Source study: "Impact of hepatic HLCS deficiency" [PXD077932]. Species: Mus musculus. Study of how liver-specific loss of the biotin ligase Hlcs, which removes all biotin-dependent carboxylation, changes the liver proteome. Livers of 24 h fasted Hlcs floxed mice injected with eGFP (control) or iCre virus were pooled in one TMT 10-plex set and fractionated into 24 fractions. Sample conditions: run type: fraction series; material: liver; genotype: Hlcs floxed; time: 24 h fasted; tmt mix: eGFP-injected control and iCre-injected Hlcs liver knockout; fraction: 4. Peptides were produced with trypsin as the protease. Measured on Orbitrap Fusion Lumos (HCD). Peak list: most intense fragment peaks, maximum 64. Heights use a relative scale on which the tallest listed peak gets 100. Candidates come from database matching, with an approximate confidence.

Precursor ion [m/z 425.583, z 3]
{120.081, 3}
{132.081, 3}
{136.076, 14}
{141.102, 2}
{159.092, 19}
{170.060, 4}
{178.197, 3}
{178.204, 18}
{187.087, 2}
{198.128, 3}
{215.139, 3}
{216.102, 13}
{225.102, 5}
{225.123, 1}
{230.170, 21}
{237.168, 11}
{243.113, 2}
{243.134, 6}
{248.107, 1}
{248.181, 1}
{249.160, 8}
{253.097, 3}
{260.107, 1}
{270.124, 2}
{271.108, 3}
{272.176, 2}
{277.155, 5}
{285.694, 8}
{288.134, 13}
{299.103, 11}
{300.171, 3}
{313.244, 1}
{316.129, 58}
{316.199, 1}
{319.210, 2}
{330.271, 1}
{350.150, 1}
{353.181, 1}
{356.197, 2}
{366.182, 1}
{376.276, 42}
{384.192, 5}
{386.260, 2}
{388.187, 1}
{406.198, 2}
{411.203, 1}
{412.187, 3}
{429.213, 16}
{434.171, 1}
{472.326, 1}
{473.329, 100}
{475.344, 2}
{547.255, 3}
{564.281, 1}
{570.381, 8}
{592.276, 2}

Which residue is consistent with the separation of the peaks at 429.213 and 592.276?
The separation is 163.063, consistent with tyrosine (Y) at residue mass 163.063.

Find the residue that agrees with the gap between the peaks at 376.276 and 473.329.
Between the peaks lies a gap of 97.053, matching proline (P), for which the residue mass is 97.053.

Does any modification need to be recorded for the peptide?
Yes, it is modified: a TMT 6/10/11-plex tag on K8.

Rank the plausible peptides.
WELYIPPK(+229.16) (confidence 0.99)

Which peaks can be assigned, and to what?
473.329 is y2; 316.129 is b2; 376.276 is y1; 230.170 is tag ion; 159.092 is immonium W; 429.213 is b3; 136.076 is immonium Y; 288.134 is a2; 237.168 is y2(2+); 249.160 is internal LY-CO; 285.694 is y3(2+); 570.381 is y3; 243.134 is internal EL; 277.155 is internal LY; 215.139 is internal EL-CO; 406.198 is internal ELY; 592.276 is b4; 225.123 is internal EL-H2O; 411.203 is b3-H2O; 564.281 is a4; 388.187 is internal ELY-H2O